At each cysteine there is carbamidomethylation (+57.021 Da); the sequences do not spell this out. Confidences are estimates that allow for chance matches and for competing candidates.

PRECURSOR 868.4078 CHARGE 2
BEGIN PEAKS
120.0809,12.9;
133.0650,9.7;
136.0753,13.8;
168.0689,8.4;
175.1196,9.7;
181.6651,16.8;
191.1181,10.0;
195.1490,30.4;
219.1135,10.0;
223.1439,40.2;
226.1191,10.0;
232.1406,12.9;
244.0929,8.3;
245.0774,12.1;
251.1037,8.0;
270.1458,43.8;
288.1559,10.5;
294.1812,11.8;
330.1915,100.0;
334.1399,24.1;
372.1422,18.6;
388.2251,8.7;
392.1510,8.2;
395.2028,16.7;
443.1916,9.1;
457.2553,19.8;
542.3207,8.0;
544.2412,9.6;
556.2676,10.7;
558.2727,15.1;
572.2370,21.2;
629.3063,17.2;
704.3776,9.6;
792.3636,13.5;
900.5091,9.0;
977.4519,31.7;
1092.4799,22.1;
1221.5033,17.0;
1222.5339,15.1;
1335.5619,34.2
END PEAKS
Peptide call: SSLLNEDGQYAYYGR, fairly confident, 90%
Mods: none; Formula: C76H110N20O27; Monoisotopic mass: 1734.7849 Da; Mass error: +9.3 ppm; Bonds covered: 11 of 14; Measured neutral mass: 1734.801 Da; Specificity: one end was not made by the enzyme; Stretches of unproven order: S1-L3, G8-Q9
Ions assigned:
175.1196: y1
232.1406: y2
395.2028: y3
558.2727: y4
629.3063: y5
792.3636: y6
977.4519: y8
1092.4799: y9
1221.5033: y10
1335.5619: y11
288.1559: b3
270.1458: b3-H2O
136.0753: imm. Y

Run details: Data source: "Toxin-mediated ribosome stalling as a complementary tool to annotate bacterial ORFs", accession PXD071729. This sample is of Mycobacterium tuberculosis H37Rv origin. The peptides result from digestion with trypsin. Instrument used: Orbitrap Eclipse.